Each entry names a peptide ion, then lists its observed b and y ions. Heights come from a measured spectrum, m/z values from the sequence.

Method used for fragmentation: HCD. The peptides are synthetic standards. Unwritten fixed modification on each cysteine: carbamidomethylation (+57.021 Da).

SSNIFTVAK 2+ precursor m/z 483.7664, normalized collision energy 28
147.113	207	y1+
175.071	351	b2+
218.150	243	y2+
289.114	217	b3+
317.218	124	y3+
402.198	82	b4+
418.266	340	y4+
565.334	999	y5+
678.419	489	y6+
792.461	762	y7+
879.493	89	y8+

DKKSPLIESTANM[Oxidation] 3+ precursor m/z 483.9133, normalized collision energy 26
166.053	999	y1+
280.096	210	y2+
335.200	76	b6++
391.742	258	b7++
456.263	167	b8++
499.779	113	b9++
550.303	410	b10++
585.822	511	b11++
642.843	455	b12++
669.393	157	b6+

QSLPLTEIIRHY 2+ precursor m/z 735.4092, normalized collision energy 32
182.081	20	y1+
216.098	176	b2+
319.140	59	y2+
329.182	168	b3+
426.235	7	b4+
466.253	25	y7++
475.241	87	y3+
522.795	21	y8++
571.322	305	y9++
588.325	86	y4+
627.864	72	y10++
644.872	23	b11++
671.380	9	y11++
701.409	123	y5+
830.452	131	y6+
931.500	295	y7+
1044.584	125	y8+
1141.636	999	y9+
1151.678	9	b10+
1254.720	73	y10+
1341.753	29	y11+

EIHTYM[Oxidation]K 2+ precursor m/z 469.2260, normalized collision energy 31
147.113	223	y1+
243.134	48	b2+
294.148	148	y2+
348.163	999	y5++
380.193	244	b3+
404.705	117	y6++
457.212	159	y3+
481.241	59	b4+
558.259	427	y4+
644.304	149	b5+
695.318	418	y5+
791.339	77	b6+

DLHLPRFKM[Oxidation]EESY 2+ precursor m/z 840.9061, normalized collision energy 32
182.081	103	y1+
229.118	23	b2+
269.113	74	y2+
366.177	999	b3+
479.261	198	b4+
504.293	26	b8++
577.811	15	b9++
642.332	47	b10++
706.853	89	b11++
726.851	68	y11++
732.415	19	b6+
750.369	98	b12++
783.393	52	y12++
1007.578	65	b8+
1202.551	230	y9+
1315.635	60	y10+

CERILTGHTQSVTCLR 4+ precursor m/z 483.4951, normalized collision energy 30
175.119	113	y1+
224.620	21	y3++
275.144	39	y4++
280.136	24	b4++
288.203	103	y2+
336.679	30	b5++
386.861	24	y10+++
399.533	30	b10+++
428.544	33	b11+++
446.182	96	b3+
448.234	426	y3+
484.243	133	b8++
495.249	24	b13+++
534.766	123	b9++
547.967	37	y14+++
549.281	999	y4+
551.277	92	y9++
559.266	184	b4+
579.788	25	y10++
590.981	38	y15+++
598.796	180	b10++
630.312	163	y11++
642.312	401	b11++
648.350	140	y5+
672.350	76	b5+
735.382	245	y6+
830.419	39	b7+
863.440	61	y7+
964.488	68	y8+
967.478	38	b8+

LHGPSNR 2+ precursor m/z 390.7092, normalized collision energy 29
175.119	71	y1+
251.150	390	b2+
308.172	58	b3+
334.167	636	y6++
473.247	166	y4+
530.268	999	y5+
667.327	28	y6+